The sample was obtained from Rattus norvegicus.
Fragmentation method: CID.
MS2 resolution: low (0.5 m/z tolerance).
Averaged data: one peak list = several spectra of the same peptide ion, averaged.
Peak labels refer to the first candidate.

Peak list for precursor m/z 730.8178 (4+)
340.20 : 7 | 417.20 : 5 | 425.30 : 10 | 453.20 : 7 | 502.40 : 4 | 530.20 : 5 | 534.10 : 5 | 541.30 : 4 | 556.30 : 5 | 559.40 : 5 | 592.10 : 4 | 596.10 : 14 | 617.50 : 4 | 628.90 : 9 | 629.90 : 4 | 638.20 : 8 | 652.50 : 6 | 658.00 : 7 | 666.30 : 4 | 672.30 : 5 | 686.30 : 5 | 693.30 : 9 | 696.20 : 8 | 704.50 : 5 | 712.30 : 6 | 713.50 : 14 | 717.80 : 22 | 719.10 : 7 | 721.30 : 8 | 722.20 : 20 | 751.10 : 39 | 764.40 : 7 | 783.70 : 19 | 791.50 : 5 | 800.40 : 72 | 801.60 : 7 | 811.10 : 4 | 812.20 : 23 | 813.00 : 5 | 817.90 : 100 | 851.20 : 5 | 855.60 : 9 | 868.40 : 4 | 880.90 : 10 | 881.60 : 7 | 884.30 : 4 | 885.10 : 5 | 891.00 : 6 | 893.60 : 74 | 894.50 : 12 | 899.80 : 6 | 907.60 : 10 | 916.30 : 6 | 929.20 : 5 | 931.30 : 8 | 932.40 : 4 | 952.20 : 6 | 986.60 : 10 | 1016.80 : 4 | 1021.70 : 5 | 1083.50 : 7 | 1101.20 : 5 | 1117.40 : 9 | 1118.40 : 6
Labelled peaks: 453.20 [b4-NH3]; 541.30 [y5]; 596.10 [y15³⁺]; 628.90 [y11²⁺]; 693.30 [y12²⁺]; 751.10 [y13²⁺]; 783.70 [y19³⁺]; 800.40 [y14²⁺]; 817.90 [y20³⁺]; 855.60 [y8 or y21³⁺]; 893.60 [y15²⁺ or y22³⁺]; 986.60 [y16²⁺]; 1101.20 [y18²⁺]; 1117.40 [b9-H2O]
Call: QNNICFDNWWVDEYHTQADHSAAR, almost certain, 99%
Mods: none | Share of listed intensity explained: 51% | Bond coverage: 10 of 23 | Protein: Alpha-1-macroglobulin (A1m, Q63041) | Residues: 426-449 | Taxon: Rattus norvegicus | Order taken from the database: Q1-I4, D7-N8, Y14-D19, H20-R24